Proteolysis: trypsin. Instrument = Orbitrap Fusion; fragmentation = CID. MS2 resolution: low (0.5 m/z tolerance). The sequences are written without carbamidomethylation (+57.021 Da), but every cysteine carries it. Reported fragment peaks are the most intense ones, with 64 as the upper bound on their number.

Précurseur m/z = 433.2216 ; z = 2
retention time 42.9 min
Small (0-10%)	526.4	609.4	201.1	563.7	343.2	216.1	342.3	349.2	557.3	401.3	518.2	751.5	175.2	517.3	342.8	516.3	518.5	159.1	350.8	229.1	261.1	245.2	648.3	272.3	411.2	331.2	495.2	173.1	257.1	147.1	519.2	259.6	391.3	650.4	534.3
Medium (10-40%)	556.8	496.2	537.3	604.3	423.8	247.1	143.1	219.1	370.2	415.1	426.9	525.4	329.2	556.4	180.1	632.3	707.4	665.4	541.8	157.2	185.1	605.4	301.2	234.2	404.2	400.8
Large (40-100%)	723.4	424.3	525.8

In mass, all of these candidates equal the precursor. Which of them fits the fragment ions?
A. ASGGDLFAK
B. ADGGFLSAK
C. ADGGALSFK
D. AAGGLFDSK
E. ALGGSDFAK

The peptide is AAGGLFDSK (D). b and y ions with a match: 6 for A, 3 for B, 2 for C, 11 for D and 3 for E.

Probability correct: 99%
Assignments:
723.4 → y(7)
424.3 → p-H2O²⁺
496.2 → y(4)
604.3 → a(7)
143.1 → b(2)
370.2 → b(5)
632.3 → b(7)
234.2 → y(2)
609.4 → y(5)
216.1 → y(2)-H2O
349.2 → y(3)
517.3 → b(6)
229.1 → a(4)
648.3 → y(6)-H2O
331.2 → y(3)-H2O
257.1 → b(4)
147.1 → y(1)